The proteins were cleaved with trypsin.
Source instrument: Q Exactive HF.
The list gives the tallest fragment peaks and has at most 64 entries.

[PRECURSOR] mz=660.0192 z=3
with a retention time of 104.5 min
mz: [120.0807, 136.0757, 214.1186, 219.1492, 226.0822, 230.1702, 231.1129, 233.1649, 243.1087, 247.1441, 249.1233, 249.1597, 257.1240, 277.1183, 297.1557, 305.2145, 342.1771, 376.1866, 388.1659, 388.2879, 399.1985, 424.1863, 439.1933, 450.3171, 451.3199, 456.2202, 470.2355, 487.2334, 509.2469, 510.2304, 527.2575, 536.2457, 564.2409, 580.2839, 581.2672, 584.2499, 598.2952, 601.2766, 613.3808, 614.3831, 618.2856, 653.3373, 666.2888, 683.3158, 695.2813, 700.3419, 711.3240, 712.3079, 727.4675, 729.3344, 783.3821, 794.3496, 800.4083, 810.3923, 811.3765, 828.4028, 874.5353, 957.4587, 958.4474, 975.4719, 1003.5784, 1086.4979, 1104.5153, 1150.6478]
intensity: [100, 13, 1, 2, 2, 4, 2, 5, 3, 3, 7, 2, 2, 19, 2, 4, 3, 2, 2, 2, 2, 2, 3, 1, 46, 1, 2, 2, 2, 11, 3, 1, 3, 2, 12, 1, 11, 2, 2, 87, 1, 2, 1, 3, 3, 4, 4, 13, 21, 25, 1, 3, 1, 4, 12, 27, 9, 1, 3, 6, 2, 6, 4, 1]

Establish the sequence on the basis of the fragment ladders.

Precursor neutral mass is 1977.036 Da (m/z 660.0192, charge state 3+).

Here is the y series, read from the C-terminus and starting from water plus a proton (19.018):
y1 451.3199: +432.3021 = K(+304.21)
y2 614.3831: +163.0632 = Y
y3 727.4675: +113.0844 = L/I
y4 874.5353: +147.0678 = F
y5 1003.5784: +129.0431 = E
y6 1150.6478: +147.0694 = F
From: last y ion; to: whole peptide (MH+); difference: 827.40 = residues not identified by this step

b ladder, starting at 1.007 for a proton, read from the N-terminus:
b2 243.1087: +242.1014 = a mass that would fit N + Q
b3 342.1771: +99.0684 = V
b4 456.2202: +114.0431 = N
b5 527.2575: +71.0373 = A
b6 598.2952: +71.0377 = A
b7 729.3344: +131.0392 = M
b8 828.4028: +99.0684 = V
b9 975.4719: +147.0691 = F
b10 1104.5153: +129.0434 = E

These steps get as far as (242.1014 Da)VNAAMVFEFLYK(+304.21), leaving the gaps open. L is written for L/I.

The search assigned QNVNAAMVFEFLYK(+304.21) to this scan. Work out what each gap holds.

The gap of 242.1014 is QN, calculated 242.102.
Calculated mass 1977.035 Da; observed 1977.036 Da.

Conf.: high
Fragment matches:
  120.0807 Imm-F
  136.0757 Imm-Y
  214.1186 internal NV
  219.1492 internal VF-CO
  226.0822 b2-NH3
  243.1087 b2
  247.1441 internal VF
  249.1233 internal FE-CO
  257.1240 internal NAA
  277.1183 internal FE
  305.2145 intact tag
  342.1771 b3
  376.1866 internal VFE
  388.1659 internal NAAM
  399.1985 internal NVNA
  424.1863 internal FEF
  439.1933 b4-NH3
  451.3199 y1
  456.2202 b4
  509.2469 b5-H2O
  510.2304 b5-NH3
  527.2575 b5
  580.2839 b6-H2O
  581.2672 b6-NH3
  598.2952 b6
  614.3831 y2
  711.3240 b7-H2O
  712.3079 b7-NH3
  727.4675 y3
  729.3344 b7
  800.4083 a8
  810.3923 b8-H2O
  811.3765 b8-NH3
  828.4028 b8
  874.5353 y4
  957.4587 b9-H2O
  958.4474 b9-NH3
  975.4719 b9
  1003.5784 y5
  1086.4979 b10-H2O
  1104.5153 b10
  1150.6478 y6